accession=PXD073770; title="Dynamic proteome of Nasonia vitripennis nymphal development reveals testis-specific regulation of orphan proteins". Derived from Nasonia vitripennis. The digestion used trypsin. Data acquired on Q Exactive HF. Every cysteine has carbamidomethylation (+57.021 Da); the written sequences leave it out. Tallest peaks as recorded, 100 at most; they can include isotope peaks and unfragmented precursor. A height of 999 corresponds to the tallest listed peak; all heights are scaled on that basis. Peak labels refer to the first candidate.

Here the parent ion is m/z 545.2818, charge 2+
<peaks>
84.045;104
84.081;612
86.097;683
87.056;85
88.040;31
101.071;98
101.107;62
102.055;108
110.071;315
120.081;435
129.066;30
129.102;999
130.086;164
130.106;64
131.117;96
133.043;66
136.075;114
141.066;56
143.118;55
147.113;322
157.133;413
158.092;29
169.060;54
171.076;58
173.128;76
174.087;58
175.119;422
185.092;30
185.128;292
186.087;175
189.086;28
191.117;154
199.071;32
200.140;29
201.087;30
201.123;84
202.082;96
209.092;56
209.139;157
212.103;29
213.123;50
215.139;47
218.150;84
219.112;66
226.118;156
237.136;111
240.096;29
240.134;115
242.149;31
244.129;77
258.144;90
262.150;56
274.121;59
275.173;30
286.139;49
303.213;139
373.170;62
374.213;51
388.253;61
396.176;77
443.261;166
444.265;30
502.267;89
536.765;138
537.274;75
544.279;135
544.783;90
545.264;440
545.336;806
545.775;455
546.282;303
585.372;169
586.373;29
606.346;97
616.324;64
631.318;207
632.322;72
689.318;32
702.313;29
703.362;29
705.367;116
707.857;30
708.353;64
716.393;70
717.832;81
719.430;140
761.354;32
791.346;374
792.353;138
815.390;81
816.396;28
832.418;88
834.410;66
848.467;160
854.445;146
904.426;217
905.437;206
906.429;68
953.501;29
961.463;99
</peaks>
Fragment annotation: 129.102 y1-H2O, 86.097 imm(L/I), 84.081 imm(K-NH3), 147.113 y1, 130.086 y1-NH3, 536.765 prec-NH3^2, 240.134 b2-H2O, 102.055 imm(E), 84.045 imm(E-H2O), 961.463 y7, 101.071 imm(Q), 258.144 b2, 832.418 y6, 815.390 b6, 130.106 y1-H2O 13C, 101.107 a1, 388.253 y3, 275.173 y2, 702.313 b5, 816.396 b6 13C
Putative peptide: KEEWELQK, probability 75%; alternatively ALLCEQQAR with an M+1 precursor, probability 10%; alternatively anything else, probability 15%
Observed mass: 1088.549 Da